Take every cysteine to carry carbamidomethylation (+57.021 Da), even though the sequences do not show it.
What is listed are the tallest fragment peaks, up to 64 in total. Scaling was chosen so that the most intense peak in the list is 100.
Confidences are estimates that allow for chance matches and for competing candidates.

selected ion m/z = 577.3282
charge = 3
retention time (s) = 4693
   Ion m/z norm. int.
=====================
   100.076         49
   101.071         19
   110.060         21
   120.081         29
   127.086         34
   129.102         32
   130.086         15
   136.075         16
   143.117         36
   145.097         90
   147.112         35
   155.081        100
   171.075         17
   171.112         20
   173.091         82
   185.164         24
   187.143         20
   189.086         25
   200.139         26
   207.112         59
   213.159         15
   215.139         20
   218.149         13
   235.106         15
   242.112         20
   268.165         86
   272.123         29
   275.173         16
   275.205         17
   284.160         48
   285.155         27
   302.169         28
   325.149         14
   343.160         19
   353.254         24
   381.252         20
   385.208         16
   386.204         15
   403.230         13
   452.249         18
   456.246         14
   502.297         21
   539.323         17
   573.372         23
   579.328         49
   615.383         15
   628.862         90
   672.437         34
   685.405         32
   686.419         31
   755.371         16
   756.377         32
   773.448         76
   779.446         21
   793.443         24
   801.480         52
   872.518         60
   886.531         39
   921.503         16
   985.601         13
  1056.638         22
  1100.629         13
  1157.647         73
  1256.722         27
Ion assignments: 147.112 y1 +K, 275.205 y2 +K, 573.372 y5 +NAL, 672.437 y6 +V, 801.480 y7 +E, 872.518 y8 +A, 985.601 y9 +L, 1100.629 y10 +D, 1157.647 y11 +G, 579.328 y11^2, 1256.722 y12 +V, 628.862 y12^2, 685.405 y13^2 +I, 779.446 y15^2 +ST, 173.091 b2 +AT, 129.102 y1-18, 130.086 y1-17, 155.081 b2-18, 242.112 b3-18, 343.160 b4-18, 456.246 b5-18, 145.097 a2, 171.075 TS-18 internal, 185.164 IV-28 internal, 187.143 TI-28 internal, 189.086 TS internal, 213.159 IV internal, 215.139 TI internal, 272.123 VGD internal, 284.160 STI-18 internal, 285.155 VNA internal, 302.169 STI internal, 385.208 IVGD internal
Candidate: ATSTIVGDLAEVNALKK
Posterior probability: 99%
Formula: C75H132N20O26
Monoisotopic mass: 1728.9622 Da
Bonds covered: 12 of 16
Protein: 3-oxoacyl-[acyl-carrier-protein] synthase I, chloroplastic (AXG93_1200s1550, A0A176WKY2)
Taxon: Marchantia polymorpha
Measured neutral mass: 1728.963 Da
Peptide ends: one end was not made by the enzyme
Stretches of unproven order: A1-T2, S3-T4, N13-L15

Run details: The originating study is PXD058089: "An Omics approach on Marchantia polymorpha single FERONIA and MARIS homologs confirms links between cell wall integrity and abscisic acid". Species: Marchantia polymorpha. Sample conditions: run type: fraction series; material: thallus with rhizoids; pooled conditions: Tak-1, Tak-2, Mpfer-1, Mpmri-1; extract: strong cation exchange fractionation; fraction: SCX fraction 8. The proteins had been digested by trypsin. The fragmentation method was HCD, and the measurements were made on Q Exactive Plus.